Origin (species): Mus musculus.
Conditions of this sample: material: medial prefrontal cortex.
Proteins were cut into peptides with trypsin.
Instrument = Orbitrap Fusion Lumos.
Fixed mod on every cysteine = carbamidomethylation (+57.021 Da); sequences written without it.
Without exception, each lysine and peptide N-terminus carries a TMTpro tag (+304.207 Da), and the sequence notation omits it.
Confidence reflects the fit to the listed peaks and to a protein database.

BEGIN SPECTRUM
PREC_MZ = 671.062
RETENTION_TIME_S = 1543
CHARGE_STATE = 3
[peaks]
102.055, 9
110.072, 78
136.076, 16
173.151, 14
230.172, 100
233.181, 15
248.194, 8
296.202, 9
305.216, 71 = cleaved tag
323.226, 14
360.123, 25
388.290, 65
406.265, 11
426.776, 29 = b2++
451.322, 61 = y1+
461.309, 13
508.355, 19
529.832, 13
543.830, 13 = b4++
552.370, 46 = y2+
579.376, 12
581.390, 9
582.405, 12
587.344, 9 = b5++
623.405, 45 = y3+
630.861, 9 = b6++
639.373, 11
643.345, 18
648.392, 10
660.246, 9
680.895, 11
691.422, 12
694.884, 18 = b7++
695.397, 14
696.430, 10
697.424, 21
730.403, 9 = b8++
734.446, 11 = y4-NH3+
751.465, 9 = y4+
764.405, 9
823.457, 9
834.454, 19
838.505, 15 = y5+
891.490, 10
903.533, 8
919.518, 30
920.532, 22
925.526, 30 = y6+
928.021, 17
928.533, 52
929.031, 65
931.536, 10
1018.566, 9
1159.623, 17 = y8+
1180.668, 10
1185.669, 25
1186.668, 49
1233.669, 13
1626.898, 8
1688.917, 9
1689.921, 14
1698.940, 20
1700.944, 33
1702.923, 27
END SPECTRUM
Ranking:
* KDSFSSQATK: 0.99
Calculated mass: 2010.1567 Da | Explained intensity: 28% | Bonds covered: 7 of 9 | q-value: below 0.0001 | Source protein: WD repeat-containing protein 91 (Wdr91, Q7TMQ7) | Protein's organism: Mus musculus | Measured neutral mass: 2010.164 Da | Order not shown by the fragments: K1-D2, S3-F4